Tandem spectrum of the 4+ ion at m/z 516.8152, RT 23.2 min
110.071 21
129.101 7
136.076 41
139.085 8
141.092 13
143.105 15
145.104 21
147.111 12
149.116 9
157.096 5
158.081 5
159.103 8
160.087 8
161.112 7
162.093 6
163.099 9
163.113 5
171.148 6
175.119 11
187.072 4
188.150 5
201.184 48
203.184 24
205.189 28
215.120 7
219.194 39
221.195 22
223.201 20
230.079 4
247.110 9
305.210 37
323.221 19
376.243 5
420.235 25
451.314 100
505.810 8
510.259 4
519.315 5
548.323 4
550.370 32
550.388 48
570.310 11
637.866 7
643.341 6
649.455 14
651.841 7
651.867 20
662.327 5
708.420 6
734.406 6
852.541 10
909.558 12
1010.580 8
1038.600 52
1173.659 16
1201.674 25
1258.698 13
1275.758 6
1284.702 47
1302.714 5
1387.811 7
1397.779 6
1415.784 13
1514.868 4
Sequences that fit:
* [iTRAQ8plex]-DK[iTRAQ8plex]GEYTLVVK[iTRAQ8plex], 99%
Mods: an iTRAQ 8-plex tag on the N-terminus, an iTRAQ 8-plex tag on K2 and an iTRAQ 8-plex tag on K10
Elemental formula: C73[13C]21H158N21[15N]3O26
Calculated monoisotopic mass: 2063.2395 Da
Precursor mass error: -3.8 ppm
From protein: Calponin-homology (CH) domain-containing protein (FLNA, A0ABI7VSR4)
Position in protein: 2622-2631
Neutral mass: 2063.232 Da
Peak labels: 451.314 = y1, 1038.600 = b4, 550.388 = y2, 1284.702 = b6-H2O, 136.076 = Y immonium, 305.210 = intact tag, 1201.674 = b5, 420.235 = b1, 651.867 = b6++, 649.455 = y3, 1415.784 = b7, 909.558 = b3, 852.541 = b2, 1387.811 = a7, 1397.779 = b7-H2O, 643.341 = b6-NH3++, 1302.714 = b6, 187.072 = int. GE, 1514.868 = b8

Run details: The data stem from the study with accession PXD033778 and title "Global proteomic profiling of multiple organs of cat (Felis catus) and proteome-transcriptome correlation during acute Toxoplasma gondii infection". Material from Felis catus was analysed. The digestion used trypsin. Spectra from TripleTOF 5600.